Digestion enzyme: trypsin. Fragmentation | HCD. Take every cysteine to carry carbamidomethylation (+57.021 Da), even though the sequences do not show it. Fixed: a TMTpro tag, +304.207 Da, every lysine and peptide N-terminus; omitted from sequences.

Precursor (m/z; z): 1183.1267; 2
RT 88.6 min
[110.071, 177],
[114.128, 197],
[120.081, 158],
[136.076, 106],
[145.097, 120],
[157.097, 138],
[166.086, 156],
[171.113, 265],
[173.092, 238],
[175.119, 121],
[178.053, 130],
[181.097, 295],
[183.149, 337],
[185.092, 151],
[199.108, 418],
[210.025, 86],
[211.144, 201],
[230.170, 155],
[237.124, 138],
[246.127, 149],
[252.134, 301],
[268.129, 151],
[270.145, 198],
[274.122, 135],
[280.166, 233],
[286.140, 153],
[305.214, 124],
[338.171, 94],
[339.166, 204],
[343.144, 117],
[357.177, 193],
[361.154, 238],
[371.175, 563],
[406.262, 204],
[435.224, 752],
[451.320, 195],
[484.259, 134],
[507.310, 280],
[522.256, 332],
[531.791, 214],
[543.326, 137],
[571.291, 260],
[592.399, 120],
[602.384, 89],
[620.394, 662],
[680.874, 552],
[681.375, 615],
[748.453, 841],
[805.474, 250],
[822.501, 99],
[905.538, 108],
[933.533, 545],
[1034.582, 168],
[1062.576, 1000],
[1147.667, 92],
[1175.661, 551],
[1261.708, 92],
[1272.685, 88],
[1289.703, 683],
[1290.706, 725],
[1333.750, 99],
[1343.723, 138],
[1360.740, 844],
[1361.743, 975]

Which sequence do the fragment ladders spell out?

Precursor record: m/z 1183.1267 | charge 2+ | neutral mass 2364.239 Da.

Beginning at water plus a proton (19.018), read the y ions from the C-terminus:
y1 166.086: +147.068 = F
y2 237.124: +71.038 = A
y3 338.171: +101.047 = T
y4 435.224: +97.053 = P
y5 522.256: +87.032 = S
Beyond the last y ion, up to the whole peptide (MH+): 1842.99 = a gap (residues unknown)

b series, reading in from the N-terminus, initial value a proton (1.007):
b1 406.262: +405.255 = T with the terminal +304.21
b2 507.310: +101.048 = T
b3 620.394: +113.084 = L/I
b4 748.453: +128.059 = Q
b5 805.474: +57.021 = G
b6 933.533: +128.059 = Q
b7 1062.576: +129.043 = E
b8 1175.661: +113.085 = L/I
b9 1289.703: +114.042 = N
b10 1360.740: +71.037 = A

Joining the ladders at b 1360.740 and y 522.256: 483.26 = a gap (residues unknown)

Sequence with mass gaps: TTLQGQELNA(483.26 Da)SPTAF. Read L as L or I.

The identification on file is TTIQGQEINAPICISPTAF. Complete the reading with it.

- PIC[Carbamidomethyl]I: calculated 483.252, observed 483.26
Total: 2364.232 Da calculated, 2364.239 Da from the precursor.

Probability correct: 99%
Annotated peaks: F immonium 120.081, internal TA-CO 145.097, internal SP-CO 157.097, y1 166.086, internal PT-CO 171.113, internal TA 173.092, internal PT-H2O 181.097, internal PI-CO 183.149, internal SP 185.092, internal PT 199.108, internal PI 211.144, y2 237.124, internal IC-CO 246.127, internal PTA-H2O 252.134, internal SPT-H2O 268.129, internal PTA 270.145, internal IC 274.122, internal SPT 286.140, tag ion 305.214, y3 338.171, internal EIN-H2O 339.166, internal CIS-H2O 343.144, internal EIN 357.177, internal CIS 361.154, internal PIC 371.175, b1 406.262, y4 435.224, internal PICI 484.259, b2 507.310, y5 522.256, internal PICIS 571.291, a3 592.399, b3-H2O 602.384, b3 620.394, b4 748.453, b5 805.474, a6 905.538, b6 933.533, a7 1034.582, b7 1062.576, a8 1147.667, b8 1175.661, a9 1261.708, b9-NH3 1272.685, b9 1289.703, b9 iso1 1290.706, b10-NH3 1343.723, b10 1360.740, b10 iso1 1361.743